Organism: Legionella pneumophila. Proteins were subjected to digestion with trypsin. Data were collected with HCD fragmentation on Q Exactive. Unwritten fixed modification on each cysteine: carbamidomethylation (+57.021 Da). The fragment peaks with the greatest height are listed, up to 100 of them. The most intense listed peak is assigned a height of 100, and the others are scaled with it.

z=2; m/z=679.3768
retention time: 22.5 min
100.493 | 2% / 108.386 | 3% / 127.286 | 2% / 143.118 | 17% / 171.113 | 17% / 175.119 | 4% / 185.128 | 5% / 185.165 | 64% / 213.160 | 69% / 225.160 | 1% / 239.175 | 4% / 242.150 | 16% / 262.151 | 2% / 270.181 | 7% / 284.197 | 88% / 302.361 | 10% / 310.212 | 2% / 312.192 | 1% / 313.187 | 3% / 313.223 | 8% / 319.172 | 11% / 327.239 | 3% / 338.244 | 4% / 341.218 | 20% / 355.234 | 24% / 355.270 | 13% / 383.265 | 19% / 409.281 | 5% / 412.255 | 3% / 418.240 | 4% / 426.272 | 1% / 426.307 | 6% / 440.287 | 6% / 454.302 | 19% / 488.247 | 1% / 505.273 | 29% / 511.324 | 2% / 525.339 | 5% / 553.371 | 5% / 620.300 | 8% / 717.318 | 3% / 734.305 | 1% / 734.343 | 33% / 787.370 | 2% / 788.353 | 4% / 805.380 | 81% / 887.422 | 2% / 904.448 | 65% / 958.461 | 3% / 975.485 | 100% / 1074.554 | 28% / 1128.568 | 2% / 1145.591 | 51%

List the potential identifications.
VIAVAVANDSVGSR
Certainty: 99%
Not ruled out: none

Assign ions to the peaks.
y10 (975.485) | b3 (284.197) | y8 (805.380) | b2 (213.160) | y9 (904.448) | a2 (185.165) | y12 (1145.591) | y7 (734.343) | y5 (505.273) | y11 (1074.554) | int. IAVA (355.234) | int. AVAV (341.218) | b4 (383.265) | b5 (454.302) | int. AV (171.113) | int. AV-CO (143.118) | int. AVA (242.150) | a4 (355.270) | y3 (319.172) | y6 (620.300) | int. VAV (270.181) | a5 (426.307) | b6 (553.371) | int. IA (185.128) | y1 (175.119) | y4 (418.240) | y8-NH3 (788.353) | y10-NH3 (958.461) | y7-NH3 (717.318) | y9-NH3 (887.422) | y12-NH3 (1128.568) | y2 (262.151) | y8-H2O (787.370) | y10++ (488.247)

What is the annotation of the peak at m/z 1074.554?
The identity of the m/z 1074.554 peak is y11: the last 11 residues (VAVANDSVGSR), charge 1+.

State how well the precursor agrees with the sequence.
Theoretical m/z = 679.3753, thus error = +2.1 ppm.